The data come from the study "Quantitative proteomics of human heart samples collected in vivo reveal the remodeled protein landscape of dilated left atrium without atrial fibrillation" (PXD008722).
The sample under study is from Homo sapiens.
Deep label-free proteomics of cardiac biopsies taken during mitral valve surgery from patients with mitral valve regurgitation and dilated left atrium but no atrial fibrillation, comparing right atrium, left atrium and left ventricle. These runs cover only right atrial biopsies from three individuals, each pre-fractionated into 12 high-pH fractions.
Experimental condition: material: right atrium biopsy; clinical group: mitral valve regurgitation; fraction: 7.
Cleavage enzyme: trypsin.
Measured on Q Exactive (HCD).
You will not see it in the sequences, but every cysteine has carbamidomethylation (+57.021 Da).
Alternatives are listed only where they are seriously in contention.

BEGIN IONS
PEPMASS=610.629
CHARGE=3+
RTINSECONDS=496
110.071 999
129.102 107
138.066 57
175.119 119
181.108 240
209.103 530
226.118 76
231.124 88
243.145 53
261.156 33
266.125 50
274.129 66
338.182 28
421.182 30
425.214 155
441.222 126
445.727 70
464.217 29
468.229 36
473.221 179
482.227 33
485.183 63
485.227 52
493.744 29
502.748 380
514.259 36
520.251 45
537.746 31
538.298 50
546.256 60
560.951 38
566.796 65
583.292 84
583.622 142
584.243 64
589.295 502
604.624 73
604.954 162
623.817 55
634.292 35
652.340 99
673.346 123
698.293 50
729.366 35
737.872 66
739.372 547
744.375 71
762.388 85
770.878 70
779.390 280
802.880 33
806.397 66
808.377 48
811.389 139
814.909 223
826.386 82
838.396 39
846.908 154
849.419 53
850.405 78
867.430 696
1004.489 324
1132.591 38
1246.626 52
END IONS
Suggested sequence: HAM[Oxidation]EVNKHQSNISYR
P(correct): 0.99
Mods: oxidation on M3; Monoisotopic mass: 1828.8639 Da; Bonds covered: 14 of 14; From protein: Nebulette (NEBL, O76041); Order not fixed by the main ion series: none
Ions assigned:
| m/z | ion |
|---|---|
| 110.071 | Imm-H |
| 175.119 | y1+ |
| 181.108 | a2+ |
| 209.103 | b2+ |
| 243.145 | int NK |
| 266.125 | int HQ |
| 338.182 | y2+ |
| 421.182 | b4-CH4SO+ |
| 425.214 | y3+ |
| 473.221 | b8-H2O++ |
| 482.227 | b8++ |
| 485.183 | b4+ |
| 493.744 | y8-H2O++ |
| 502.748 | y8++ |
| 520.251 | b5-CH4SO+ |
| 537.746 | b9-NH3++ |
| 538.298 | y4+ |
| 546.256 | b9++ |
| 566.796 | y9++ |
| 584.243 | b5+ |
| 589.295 | prec-CH4SO+++ |
| 604.624 | prec-H2O+++ |
| 604.954 | prec-NH3+++ |
| 623.817 | y10++ |
| 634.292 | b6-CH4SO+ |
| 652.340 | y5+ |
| 673.346 | y11++ |
| 698.293 | b6+ |
| 729.366 | y12-NH3++ |
| 737.872 | y12++ |
| 739.372 | y6+ |
| 762.388 | b7-CH4SO+ |
| 779.390 | y13-CH4SO++ |
| 802.880 | y13-NH3++ |
| 808.377 | b7-H2O+ |
| 811.389 | y13++ |
| 814.909 | y14-CH4SO++ |
| 826.386 | b7+ |
| 838.396 | y14-NH3++ |
| 846.908 | y14++ |
| 849.419 | y7-H2O+ |
| 850.405 | y7-NH3+ |
| 867.430 | y7+ |
| 1004.489 | y8+ |
| 1132.591 | y9+ |
| 1246.626 | y10+ |